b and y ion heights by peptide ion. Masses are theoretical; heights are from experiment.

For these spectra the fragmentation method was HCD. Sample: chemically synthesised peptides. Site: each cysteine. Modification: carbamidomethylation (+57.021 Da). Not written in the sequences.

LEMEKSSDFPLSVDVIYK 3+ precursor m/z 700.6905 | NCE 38
• 147.113 — 38 = y1,
• 243.134 — 80 = b2,
• 310.176 — 100 = y2,
• 374.174 — 12 = b3,
• 423.260 — 47 = y3,
• 460.705 — 2 = b8(2+),
• 503.217 — 15 = b4,
• 517.300 — 10 = y9(2+),
• 522.329 — 29 = y4,
• 631.312 — 9 = b5,
• 637.356 — 31 = y5,
• 718.344 — 8 = b6,
• 736.424 — 22 = y6,
• 823.456 — 93 = y7,
• 920.403 — 43 = b8,
• 936.540 — 39 = y8,
• 1033.593 — 25 = y9,
• 1067.471 — 29 = b9,
• 1469.752 — 2 = y13

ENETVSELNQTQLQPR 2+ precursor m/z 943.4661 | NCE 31
• 175.119 — 7 = y1,
• 244.093 — 16 = b2,
• 272.172 — 66 = y2,
• 373.135 — 12 = b3,
• 400.230 — 28 = y3,
• 474.183 — 8 = b4,
• 513.314 — 17 = y4,
• 573.251 — 5 = b5,
• 641.373 — 16 = y5,
• 660.284 — 2 = b6,
• 742.421 — 29 = y6,
• 789.326 — 2 = b7,
• 870.479 — 19 = y7,
• 984.522 — 55 = y8,
• 1097.606 — 42 = y9,
• 1226.649 — 25 = y10,
• 1313.681 — 100 = y11,
• 1412.749 — 23 = y12,
• 1513.797 — 9 = y13

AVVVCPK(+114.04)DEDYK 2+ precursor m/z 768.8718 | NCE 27
• 147.113 — 4 = y1,
• 171.113 — 28 = b2,
• 270.181 — 58 = b3,
• 310.176 — 14 = y2,
• 369.250 — 18 = b4,
• 504.735 — 13 = y7(2+),
• 554.246 — 6 = y4,
• 584.751 — 32 = y8(2+),
• 634.285 — 15 = y9(2+),
• 683.819 — 16 = y10(2+),
• 911.411 — 3 = y6,
• 1008.463 — 100 = y7,
• 1168.494 — 80 = y8,
• 1267.562 — 40 = y9,
• 1366.631 — 14 = y10

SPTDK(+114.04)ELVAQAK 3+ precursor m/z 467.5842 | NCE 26
• 147.113 — 5 = y1,
• 185.092 — 15 = b2,
• 209.126 — 1 = y4(2+),
• 218.150 — 11 = y2,
• 258.661 — 11 = y5(2+),
• 286.140 — 1 = b3,
• 315.203 — 5 = y6(2+),
• 322.156 — 5 = b5(2+),
• 346.208 — 10 = y3,
• 386.677 — 12 = b6(2+),
• 401.167 — 7 = b4,
• 417.246 — 94 = y4,
• 443.219 — 13 = b7(2+),
• 492.753 — 4 = b8(2+),
• 500.793 — 5 = y8(2+),
• 516.314 — 100 = y5,
• 558.306 — 4 = y9(2+),
• 608.830 — 20 = y10(2+),
• 629.398 — 35 = y6,
• 643.305 — 5 = b5,
• 657.357 — 7 = y11(2+),
• 758.441 — 8 = y7,
• 772.347 — 22 = b6,
• 885.431 — 17 = b7

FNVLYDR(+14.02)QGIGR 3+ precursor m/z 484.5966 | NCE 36
• 175.119 — 14 = y1,
• 232.140 — 3 = y2,
• 262.119 — 100 = b2,
• 350.714 — 62 = y6(2+),
• 361.187 — 5 = b3,
• 402.246 — 13 = y4,
• 408.228 — 13 = y7(2+),
• 461.743 — 2 = b7(2+),
• 489.759 — 83 = y8(2+),
• 530.305 — 17 = y5,
• 546.301 — 88 = y9(2+),
• 595.836 — 72 = y10(2+),
• 652.857 — 44 = y11(2+),
• 922.478 — 2 = b7

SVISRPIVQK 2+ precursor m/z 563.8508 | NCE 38
• 147.113 — 65 = y1,
• 187.108 — 55 = b2,
• 275.171 — 17 = y2,
• 300.192 — 10 = b3,
• 374.240 — 6 = y3,
• 543.325 — 32 = b5,
• 584.377 — 8 = y5,
• 740.478 — 10 = y6,
• 753.462 — 51 = b7,
• 827.510 — 61 = y7,
• 852.530 — 59 = b8,
• 940.594 — 100 = y8,
• 980.589 — 24 = b9